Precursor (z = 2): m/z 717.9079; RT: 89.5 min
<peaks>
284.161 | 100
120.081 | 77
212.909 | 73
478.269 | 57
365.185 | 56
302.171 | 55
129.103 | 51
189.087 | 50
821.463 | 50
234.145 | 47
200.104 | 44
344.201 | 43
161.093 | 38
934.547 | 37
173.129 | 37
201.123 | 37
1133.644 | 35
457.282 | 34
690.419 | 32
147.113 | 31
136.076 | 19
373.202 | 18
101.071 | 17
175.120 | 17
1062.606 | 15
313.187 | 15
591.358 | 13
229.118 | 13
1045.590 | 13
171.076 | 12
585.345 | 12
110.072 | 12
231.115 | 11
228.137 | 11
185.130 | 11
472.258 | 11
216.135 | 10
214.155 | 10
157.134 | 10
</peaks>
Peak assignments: 147.11 = y1; 234.15 = y2; 365.19 = y3; 478.27 = y4; 591.36 = y5; 690.42 = y6; 821.46 = y7; 934.55 = y8; 1062.61 = y9; 1133.64 = y10; 189.09 = b2; 302.17 = b3; 129.10 = y1-H2O; 216.14 = y2-H2O; 171.08 = b2-H2O; 284.16 = b3-H2O; 161.09 = a2; 157.13 = int. LA-CO; 173.13 = int. SL-CO; 185.13 = int. LA; 200.10 = int. AQ; 201.12 = int. SL; 231.12 = int. MV; 313.19 = int. LAQ; 344.20 = int. LMV; 457.28 = int. LMVI; 472.26 = int. QLMV; 101.07 = immonium Q
Proposed peptide: TSLAQLMVILMSK
Confidence: almost certain, 99%
Mods: none; Chemical formula: C63H115N15O18S2; Theoretical neutral mass: 1433.7986 Da; Explained intensity: 78%; Backbone bonds with an ion: 11 of 12; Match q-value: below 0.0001; Protein: Uncharacterized protein (DPMN_013757, A0A9D4S3Y4); Protein positions: 237-249; Observed mass: 1433.801 Da

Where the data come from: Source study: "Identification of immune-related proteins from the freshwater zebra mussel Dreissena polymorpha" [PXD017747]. This sample is of Dreissena polymorpha origin. For digestion, trypsin was used. Data acquired on Q Exactive HF.